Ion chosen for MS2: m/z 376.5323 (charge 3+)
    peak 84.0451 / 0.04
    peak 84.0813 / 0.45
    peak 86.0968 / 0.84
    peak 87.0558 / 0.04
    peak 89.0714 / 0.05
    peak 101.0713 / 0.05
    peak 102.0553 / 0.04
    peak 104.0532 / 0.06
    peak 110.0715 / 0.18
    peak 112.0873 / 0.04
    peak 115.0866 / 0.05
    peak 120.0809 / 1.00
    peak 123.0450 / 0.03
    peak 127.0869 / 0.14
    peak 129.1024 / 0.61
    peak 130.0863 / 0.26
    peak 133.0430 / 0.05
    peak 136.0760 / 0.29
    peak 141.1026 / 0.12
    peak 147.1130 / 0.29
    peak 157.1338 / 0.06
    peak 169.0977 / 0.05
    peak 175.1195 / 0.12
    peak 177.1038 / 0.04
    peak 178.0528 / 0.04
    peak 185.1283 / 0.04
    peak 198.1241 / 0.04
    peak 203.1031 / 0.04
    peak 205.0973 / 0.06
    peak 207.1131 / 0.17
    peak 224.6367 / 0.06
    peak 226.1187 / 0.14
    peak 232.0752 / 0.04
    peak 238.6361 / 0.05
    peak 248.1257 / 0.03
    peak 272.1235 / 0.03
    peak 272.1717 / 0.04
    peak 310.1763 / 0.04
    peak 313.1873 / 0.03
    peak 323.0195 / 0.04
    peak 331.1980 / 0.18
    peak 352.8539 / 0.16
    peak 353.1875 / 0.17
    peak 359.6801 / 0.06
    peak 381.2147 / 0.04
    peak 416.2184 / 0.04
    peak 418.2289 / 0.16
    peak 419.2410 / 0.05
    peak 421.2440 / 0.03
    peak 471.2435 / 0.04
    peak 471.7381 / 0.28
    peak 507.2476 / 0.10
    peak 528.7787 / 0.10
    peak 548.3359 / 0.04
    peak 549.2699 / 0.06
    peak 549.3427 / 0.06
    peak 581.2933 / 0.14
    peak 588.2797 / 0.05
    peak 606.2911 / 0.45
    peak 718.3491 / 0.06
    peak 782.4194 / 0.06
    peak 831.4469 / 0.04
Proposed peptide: APQLHAEAYK (99%)
PTMs: none; Molecular formula: C51H78N14O15; Mass error: -1.8 ppm; Intensity explained: 54%; Order not fixed by the main ion series: A6-E7
Assignments: 86.0968 = immonium L/I; 129.1024 = y1-H2O; 84.0813 = immonium K-NH3; 136.0760 = immonium Y; 147.1130 = y1; 471.7381 = y8-NH3++; 130.0863 = y1-NH3; 110.0715 = immonium H; 353.1875 = y9+++ 13C; 352.8539 = y9+++; 581.2933 = y5; 141.1026 = a2; 528.7787 = y9++; 359.6801 = y6++; 718.3491 = y6; 169.0977 = b2; 101.0713 = immonium Q; 471.2435 = y8-H2O++; 416.2184 = y7++; 84.0451 = immonium E-H2O; 102.0553 = immonium E; 381.2147 = y3; 310.1763 = y2; 272.1235 = internal-AEA

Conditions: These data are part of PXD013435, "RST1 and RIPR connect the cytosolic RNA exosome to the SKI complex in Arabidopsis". Organism: Arabidopsis thaliana. The sample: strain: Col-0; material: flower buds. Proteolytic enzyme: trypsin. What were the spectra measured on? Q Exactive.